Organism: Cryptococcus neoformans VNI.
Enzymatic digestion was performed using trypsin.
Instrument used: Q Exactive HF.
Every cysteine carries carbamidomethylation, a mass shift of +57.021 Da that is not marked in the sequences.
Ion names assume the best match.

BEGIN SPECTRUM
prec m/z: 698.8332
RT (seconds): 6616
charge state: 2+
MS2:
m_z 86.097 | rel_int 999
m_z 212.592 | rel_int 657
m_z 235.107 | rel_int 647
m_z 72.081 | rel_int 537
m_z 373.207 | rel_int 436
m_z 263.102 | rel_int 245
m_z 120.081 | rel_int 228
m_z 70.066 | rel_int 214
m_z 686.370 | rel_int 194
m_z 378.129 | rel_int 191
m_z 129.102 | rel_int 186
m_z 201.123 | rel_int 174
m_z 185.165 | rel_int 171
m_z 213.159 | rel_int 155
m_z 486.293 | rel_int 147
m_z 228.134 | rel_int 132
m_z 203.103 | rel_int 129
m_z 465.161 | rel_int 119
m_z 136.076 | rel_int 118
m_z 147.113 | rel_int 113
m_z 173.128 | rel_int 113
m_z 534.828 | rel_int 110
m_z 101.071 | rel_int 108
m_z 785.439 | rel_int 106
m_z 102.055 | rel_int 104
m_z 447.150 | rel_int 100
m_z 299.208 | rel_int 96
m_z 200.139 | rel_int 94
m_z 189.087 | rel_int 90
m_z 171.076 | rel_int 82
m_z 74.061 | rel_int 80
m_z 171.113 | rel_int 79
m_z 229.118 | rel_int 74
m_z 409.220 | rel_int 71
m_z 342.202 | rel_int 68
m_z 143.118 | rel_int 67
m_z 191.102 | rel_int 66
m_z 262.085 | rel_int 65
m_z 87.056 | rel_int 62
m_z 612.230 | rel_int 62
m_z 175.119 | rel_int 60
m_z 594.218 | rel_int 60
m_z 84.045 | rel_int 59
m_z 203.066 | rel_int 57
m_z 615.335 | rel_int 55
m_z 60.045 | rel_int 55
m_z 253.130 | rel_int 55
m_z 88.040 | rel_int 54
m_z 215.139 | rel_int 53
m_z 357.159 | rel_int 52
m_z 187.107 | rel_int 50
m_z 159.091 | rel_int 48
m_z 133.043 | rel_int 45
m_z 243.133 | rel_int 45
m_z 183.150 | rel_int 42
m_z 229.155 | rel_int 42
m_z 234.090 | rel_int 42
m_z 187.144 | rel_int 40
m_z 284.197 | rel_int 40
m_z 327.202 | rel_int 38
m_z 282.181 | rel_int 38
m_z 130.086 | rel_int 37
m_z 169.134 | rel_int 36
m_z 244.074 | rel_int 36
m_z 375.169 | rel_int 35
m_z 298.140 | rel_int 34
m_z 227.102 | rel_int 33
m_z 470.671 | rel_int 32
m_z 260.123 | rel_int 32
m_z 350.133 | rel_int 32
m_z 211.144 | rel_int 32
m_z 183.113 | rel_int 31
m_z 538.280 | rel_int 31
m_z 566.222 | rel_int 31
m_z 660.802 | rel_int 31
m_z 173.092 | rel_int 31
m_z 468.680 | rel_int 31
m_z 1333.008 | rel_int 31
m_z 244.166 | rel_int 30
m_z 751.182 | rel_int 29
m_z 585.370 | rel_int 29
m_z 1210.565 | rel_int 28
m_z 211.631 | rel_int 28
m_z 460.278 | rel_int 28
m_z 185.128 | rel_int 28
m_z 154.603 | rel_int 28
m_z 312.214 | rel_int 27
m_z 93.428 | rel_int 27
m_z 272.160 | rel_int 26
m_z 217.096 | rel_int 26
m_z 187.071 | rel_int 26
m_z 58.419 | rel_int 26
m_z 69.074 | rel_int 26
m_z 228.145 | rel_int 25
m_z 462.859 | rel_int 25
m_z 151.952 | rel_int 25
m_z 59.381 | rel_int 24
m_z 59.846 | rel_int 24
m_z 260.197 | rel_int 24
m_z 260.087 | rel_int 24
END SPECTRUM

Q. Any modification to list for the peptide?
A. The answer is no.

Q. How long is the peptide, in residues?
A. Residues: 12.

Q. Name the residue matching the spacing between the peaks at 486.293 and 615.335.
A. A gap of 129.042 fits glutamate (E), residue mass 129.043.

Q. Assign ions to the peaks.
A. imm(L/I) (86.097) | a2 (235.107) | imm(V) (72.081) | y3 (373.207) | b2 (263.102) | imm(F) (120.081) | imm(P) (70.066) | y6 (686.370) | b3 (378.129) | y1-H2O (129.102) | y4 (486.293) | b4 (465.161) | y1 (147.113) | y7 (785.439) | imm(E) (102.055) | b4-H2O (447.150) | internal VA (171.113) | internal VA-CO (143.118) | b5 (612.230) | b5-H2O (594.218) | imm(E-H2O) (84.045) | internal DS (203.066) | y5 (615.335) | imm(S) (60.045) | a1 (88.040) | internal EL-CO (215.139) | internal EL (243.133) | internal LP-CO (183.150) | y1-NH3 (130.086) | internal PE (227.102) | a3 (350.133) | internal LP (211.144)

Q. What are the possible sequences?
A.
  DFDSFVAELPEK, 99%

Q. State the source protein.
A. Cofilin (CNAG_02991, J9VJU4), residues 48 to 59.

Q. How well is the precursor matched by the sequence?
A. Against the calculated m/z of 698.8352, the error is -2.8 ppm.